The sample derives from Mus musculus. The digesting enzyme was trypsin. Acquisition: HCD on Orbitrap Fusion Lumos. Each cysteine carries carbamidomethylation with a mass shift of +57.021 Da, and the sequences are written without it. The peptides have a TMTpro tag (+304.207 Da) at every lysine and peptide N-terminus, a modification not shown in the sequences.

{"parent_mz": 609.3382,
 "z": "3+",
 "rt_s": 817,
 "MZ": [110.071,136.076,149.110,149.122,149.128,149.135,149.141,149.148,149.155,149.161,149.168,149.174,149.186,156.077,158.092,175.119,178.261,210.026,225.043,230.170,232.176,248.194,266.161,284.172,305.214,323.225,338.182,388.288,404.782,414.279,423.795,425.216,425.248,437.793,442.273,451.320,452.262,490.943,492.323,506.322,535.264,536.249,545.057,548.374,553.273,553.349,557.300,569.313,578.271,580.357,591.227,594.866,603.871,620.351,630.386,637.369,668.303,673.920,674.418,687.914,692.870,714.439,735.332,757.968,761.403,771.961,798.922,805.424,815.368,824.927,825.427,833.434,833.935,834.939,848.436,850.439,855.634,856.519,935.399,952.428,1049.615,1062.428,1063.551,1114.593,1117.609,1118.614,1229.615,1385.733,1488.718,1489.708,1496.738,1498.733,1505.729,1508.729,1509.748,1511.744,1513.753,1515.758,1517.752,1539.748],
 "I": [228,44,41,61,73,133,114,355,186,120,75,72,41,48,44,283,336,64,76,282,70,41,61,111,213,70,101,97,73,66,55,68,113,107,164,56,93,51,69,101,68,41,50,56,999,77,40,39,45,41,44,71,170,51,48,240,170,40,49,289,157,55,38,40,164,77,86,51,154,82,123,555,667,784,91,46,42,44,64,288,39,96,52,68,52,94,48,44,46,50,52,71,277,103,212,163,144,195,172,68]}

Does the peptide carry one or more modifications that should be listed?
No, none.

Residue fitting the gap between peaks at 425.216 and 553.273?
Subtraction gives 128.057, which matches the residue mass of glutamine (Q) (128.059).

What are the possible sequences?
HKHFDQSYR
Estimated probability: 0.99

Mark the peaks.
mz,ion
110.071,immonium H
136.076,immonium Y
158.092,y1-NH3
175.119,y1
305.214,intact tag
338.182,y2
414.279,a1
425.216,y3
437.793,b2++
442.273,b1
506.322,b3++
535.264,y4-H2O
536.249,y4-NH3
553.273,y4
637.369,b5++
668.303,y5
692.870,y8++
815.368,y6
935.399,y7-NH3
952.428,y7

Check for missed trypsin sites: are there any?
No cut occurred after K2, so the count is 1.

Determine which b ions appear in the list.
b1, b2, b3 and b5.

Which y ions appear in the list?
y1, y2, y3, y4, y5, y6, y7 and y8.